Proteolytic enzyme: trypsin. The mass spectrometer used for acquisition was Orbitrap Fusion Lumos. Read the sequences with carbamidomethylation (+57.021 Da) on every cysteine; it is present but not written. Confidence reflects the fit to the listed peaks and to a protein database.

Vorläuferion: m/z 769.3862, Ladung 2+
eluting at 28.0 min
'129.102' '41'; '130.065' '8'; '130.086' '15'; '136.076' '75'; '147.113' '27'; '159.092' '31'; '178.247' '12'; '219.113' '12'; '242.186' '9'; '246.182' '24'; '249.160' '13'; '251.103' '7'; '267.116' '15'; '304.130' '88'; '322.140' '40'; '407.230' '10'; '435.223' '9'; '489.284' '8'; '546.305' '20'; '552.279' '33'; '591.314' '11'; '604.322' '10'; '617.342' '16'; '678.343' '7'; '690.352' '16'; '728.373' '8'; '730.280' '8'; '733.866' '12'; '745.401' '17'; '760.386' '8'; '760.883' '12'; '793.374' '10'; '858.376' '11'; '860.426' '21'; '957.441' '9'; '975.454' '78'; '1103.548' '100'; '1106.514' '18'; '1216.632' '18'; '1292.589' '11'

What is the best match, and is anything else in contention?
1. ASYIKDDQAGGWVK | 0.99

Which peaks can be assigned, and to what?
129.102 [y1-H2O+]; 130.086 [y1-NH3+]; 136.076 [imm(Y)]; 147.113 [y1+]; 159.092 [imm(W)]; 242.186 [internal IK]; 246.182 [y2+]; 251.103 [internal SY]; 304.130 [b3-H2O+]; 322.140 [b3+]; 407.230 [a4+]; 435.223 [b4+]; 489.284 [y4+]; 546.305 [y5+]; 552.279 [y10++]; 617.342 [y6+]; 678.343 [b6+]; 690.352 [y12++]; 728.373 [y7-NH3+]; 733.866 [y13++]; 745.401 [y7+]; 760.386 [parent-H2O++]; 760.883 [parent-H2O++ isotope]; 793.374 [b7+]; 860.426 [y8+]; 957.441 [y9-H2O+]; 975.454 [y9+]; 1103.548 [y10+]; 1106.514 [b11+]; 1216.632 [y11+]; 1292.589 [b12+]